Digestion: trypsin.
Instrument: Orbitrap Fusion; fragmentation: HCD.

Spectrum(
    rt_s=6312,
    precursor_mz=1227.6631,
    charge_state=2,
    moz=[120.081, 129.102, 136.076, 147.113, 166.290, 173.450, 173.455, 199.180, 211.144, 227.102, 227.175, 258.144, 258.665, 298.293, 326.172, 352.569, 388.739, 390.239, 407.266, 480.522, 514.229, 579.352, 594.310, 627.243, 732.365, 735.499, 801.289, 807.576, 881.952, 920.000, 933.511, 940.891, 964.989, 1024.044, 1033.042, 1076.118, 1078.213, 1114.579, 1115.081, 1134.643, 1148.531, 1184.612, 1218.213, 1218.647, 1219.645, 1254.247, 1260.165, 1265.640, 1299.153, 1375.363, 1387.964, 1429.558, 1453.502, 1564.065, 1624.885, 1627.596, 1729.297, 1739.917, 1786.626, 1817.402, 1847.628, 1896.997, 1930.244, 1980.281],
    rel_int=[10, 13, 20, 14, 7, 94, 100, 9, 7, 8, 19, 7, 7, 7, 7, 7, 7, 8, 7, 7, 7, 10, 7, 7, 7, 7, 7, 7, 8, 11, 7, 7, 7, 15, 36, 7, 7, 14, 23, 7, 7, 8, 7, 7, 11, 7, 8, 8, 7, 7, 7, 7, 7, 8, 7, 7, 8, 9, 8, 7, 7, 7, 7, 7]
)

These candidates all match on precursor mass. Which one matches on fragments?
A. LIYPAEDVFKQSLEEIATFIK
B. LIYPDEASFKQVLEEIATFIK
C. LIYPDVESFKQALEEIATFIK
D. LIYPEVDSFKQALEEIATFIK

Answer: D

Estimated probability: 99%
Fragment annotation: 1033.04 -> y18++; 1115.08 -> y19++ isotope; 136.08 -> immonium Y; 227.18 -> b2; 1024.04 -> y18-H2O++; 1114.58 -> y19++; 147.11 -> y1; 129.10 -> y1-H2O; 920.00 -> y16++; 120.08 -> immonium F; 579.35 -> y5; 199.18 -> a2; 1739.92 -> y15; 881.95 -> b15++; 390.24 -> b3; 407.27 -> y3; 326.17 -> internal-PEV; 1218.65 -> precursor-H2O++; 1624.89 -> y14; 1134.64 -> y10